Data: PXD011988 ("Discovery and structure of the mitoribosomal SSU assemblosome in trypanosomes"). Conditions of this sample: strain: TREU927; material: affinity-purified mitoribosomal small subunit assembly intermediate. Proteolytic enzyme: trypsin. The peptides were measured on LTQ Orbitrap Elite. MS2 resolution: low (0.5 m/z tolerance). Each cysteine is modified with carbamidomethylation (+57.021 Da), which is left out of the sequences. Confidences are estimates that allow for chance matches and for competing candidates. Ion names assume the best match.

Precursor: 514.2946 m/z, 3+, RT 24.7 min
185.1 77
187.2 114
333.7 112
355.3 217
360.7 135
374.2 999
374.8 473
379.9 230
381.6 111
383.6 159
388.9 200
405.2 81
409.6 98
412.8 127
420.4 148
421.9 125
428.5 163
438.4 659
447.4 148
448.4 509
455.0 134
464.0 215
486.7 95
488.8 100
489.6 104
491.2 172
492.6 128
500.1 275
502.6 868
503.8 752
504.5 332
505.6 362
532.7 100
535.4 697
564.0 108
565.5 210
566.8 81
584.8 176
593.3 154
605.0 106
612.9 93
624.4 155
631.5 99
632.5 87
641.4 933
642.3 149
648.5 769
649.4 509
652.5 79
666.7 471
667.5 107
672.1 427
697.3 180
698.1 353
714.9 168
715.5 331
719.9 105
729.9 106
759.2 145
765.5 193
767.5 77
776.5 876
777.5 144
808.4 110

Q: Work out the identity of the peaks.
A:
| m/z | ion |
|---|---|
| 420.4 | y4 |
| 535.4 | y5 |
| 648.5 | y6 |
| 776.5 | y7 |
| 388.9 | y7++ |
| 438.4 | y8++ |
| 488.8 | y9++ |
| 355.3 | b3 |
| 565.5 | b5 |
| 666.7 | b6 |
| 765.5 | b7 |
| 383.6 | b7++ |
| 447.4 | b8++ |
| 605.0 | b11++ |
| 698.1 | b13++ |
| 631.5 | y6-NH3 |
| 667.5 | b6 13C |
| 777.5 | y7 13C |

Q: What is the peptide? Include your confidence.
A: RVVPLTVQLDSGEK
How sure: 0.99

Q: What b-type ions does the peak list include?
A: b3, b5, b6, b7, b8, b11 and b13.